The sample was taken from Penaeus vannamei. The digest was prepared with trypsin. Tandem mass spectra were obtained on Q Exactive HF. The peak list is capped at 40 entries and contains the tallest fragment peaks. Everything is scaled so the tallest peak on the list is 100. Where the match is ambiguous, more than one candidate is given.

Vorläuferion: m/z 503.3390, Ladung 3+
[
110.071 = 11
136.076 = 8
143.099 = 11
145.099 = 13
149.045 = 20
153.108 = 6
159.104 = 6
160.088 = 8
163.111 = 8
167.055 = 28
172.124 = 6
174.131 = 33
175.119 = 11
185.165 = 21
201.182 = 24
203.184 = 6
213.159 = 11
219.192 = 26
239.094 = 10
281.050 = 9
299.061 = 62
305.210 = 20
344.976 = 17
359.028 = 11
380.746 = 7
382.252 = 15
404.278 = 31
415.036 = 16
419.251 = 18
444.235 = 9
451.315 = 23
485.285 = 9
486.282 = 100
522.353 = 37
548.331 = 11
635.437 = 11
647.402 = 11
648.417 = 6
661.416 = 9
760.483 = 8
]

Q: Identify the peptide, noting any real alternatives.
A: {"IVDK(itraq8)LIAK(itraq8)": 0.99}

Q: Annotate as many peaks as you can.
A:
451.315  y1
522.353  y2
635.437  y3
213.159  b2
760.483  b4
380.746  b4++
185.165  a2
305.210  tag ion

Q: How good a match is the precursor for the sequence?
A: Error -0.5 ppm vs. calculated m/z 503.3392.

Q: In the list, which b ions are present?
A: b2 and b4.